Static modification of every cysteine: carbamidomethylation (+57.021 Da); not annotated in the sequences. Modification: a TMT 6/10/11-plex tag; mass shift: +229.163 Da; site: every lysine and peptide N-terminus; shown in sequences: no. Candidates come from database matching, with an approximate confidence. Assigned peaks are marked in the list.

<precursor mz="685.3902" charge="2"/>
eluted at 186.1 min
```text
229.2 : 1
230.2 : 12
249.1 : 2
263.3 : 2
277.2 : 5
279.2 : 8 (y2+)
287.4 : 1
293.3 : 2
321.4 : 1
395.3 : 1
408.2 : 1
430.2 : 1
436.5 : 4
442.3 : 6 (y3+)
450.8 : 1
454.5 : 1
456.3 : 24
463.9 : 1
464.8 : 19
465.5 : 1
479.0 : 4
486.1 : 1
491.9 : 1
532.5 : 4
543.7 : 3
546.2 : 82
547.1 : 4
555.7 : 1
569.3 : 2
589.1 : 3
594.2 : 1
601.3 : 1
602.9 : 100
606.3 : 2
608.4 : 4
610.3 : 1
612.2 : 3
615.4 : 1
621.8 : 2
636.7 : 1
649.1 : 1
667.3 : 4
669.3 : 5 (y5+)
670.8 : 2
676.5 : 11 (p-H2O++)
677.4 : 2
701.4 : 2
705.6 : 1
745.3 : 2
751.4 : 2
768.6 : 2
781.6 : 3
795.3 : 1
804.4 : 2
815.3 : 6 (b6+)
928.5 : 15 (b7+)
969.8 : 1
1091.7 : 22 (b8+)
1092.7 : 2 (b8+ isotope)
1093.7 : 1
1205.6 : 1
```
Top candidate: GFGPLNIYLF
Certainty: 85%
Molecular formula: C66[13C]4H101N12[15N]O15; Mass error: +1.0 ppm; Cleavages seen: 4 of 9; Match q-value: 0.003; Source protein: Phytoene desaturase (PAPYR_2440, A0ABQ8UQD9); Residues: 174-183; Precursor neutral mass: 1368.766 Da; Termini: one end was not made by the enzyme; Order not shown by the fragments: G1-L5, L9-F10

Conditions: This one is from Paratrimastix pyriformis. Recorded for this sample: material: cells; tmt channels: differential centrifugation subcellular fractions (LOPIT). Proteins were cut into peptides with trypsin. The instrument was Orbitrap Fusion, and the fragmentation method was CID. The fragment scans are low resolution (about ±0.5 m/z).